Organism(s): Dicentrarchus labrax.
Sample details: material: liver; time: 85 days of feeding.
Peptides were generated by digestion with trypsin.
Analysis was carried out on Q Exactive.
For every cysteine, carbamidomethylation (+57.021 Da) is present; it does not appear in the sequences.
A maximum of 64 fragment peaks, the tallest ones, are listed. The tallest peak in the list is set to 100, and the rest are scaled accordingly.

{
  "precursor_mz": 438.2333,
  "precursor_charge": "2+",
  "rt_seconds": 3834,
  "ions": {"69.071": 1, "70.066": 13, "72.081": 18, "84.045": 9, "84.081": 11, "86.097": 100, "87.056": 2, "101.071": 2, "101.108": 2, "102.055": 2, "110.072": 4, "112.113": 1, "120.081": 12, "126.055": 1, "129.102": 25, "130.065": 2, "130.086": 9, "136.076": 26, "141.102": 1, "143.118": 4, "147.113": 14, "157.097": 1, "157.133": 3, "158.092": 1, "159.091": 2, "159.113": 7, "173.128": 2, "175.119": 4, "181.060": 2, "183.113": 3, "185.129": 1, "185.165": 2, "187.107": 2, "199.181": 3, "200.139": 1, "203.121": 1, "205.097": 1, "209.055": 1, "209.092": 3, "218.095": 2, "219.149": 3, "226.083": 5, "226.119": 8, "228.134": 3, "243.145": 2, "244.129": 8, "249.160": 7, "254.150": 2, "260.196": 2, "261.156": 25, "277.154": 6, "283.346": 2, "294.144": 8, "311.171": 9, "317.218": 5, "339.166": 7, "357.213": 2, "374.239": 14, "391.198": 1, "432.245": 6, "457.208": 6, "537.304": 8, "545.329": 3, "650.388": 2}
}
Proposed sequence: (pyro)-QNLYINK (confident)
Chemical formula: C40H62N10O12; Calculated mass: 874.4549 Da; Precursor error: -3.2 ppm; Bonds covered: 5 of 6; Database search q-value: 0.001; Protein match: Succinate--CoA ligase [ADP/GDP-forming] subunit alpha, mitochondrial (SUCLG1, A0A8C4IX68); Protein positions: 33-39; Neutral mass: 874.452 Da
Peak annotations:
147.11 y1
261.16 y2
374.24 y3
537.30 y4
650.39 y5
226.08 b2
339.17 b3
129.10 y1-H2O
130.09 y1-NH3
243.15 y2-H2O
244.13 y2-NH3
357.21 y3-NH3
209.06 b2-NH3
84.05 a1
311.17 a3
200.14 internal-NL-CO
228.13 internal-NL
249.16 internal-LY-CO
277.15 internal-LY
391.20 internal-NLY
84.08 imm(K-NH3)
86.10 imm(L/I)
87.06 imm(N)
101.07 imm(Q)
101.11 imm(K)
136.08 imm(Y)